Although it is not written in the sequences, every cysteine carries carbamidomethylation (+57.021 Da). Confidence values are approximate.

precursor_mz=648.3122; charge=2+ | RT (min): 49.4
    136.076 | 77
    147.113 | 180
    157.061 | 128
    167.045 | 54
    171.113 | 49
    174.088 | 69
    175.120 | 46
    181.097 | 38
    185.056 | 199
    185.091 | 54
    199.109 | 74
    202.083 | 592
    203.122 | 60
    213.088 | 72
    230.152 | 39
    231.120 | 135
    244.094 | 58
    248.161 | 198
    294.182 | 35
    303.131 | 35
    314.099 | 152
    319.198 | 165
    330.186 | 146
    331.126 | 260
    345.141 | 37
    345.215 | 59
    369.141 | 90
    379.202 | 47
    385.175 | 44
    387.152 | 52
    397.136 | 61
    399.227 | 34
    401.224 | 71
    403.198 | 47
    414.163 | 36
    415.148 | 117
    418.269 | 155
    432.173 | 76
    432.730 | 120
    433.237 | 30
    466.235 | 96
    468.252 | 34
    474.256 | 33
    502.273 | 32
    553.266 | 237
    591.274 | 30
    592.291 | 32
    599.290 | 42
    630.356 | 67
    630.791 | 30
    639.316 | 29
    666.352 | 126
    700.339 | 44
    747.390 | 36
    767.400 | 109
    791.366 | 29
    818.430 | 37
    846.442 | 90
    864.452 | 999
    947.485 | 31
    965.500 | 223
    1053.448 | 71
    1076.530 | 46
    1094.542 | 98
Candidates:
* SNETPTISSMTK - almost certain, 99%
Mods: none; Formula: C52H90N14O22S; Calculated mass: 1294.6075 Da; Matched intensity: 68%; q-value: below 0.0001; Measured neutral mass: 1294.610 Da; Stretches of unproven order: S1-N2
Assigned peaks: 864.452 is y8, 202.083 is b2, 331.126 is b3, 553.266 is y5, 965.500 is y9, 185.056 is b2-NH3, 248.161 is y2, 147.113 is y1, 314.099 is b3-NH3, 666.352 is y6, 432.730 is y8++, 415.148 is b4-NH3, 767.400 is y7, 1094.542 is y10, 466.235 is y4, 846.442 is y8-H2O, 432.173 is b4, 199.109 is internal-TP, 174.088 is a2, 244.094 is internal-NE, 171.113 is internal-TP-CO, 379.202 is y3, 1076.530 is y10-H2O, 230.152 is y2-H2O, 181.097 is internal-TP-H2O, 345.141 is internal-NET, 414.163 is b4-H2O, 303.131 is a3, 399.227 is internal-PTIS, 947.485 is y9-H2O

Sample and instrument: Organism(s): Bombyx mori. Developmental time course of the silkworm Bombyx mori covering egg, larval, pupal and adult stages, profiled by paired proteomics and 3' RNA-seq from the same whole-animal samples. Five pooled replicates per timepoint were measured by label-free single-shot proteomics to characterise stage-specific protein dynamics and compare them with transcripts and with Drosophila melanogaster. Sample details: material: whole animal; time: pupa, day 3 post-pupation; stage: pupa. The digestion used trypsin. Fragmentation: HCD; instrument: Orbitrap Exploris 480.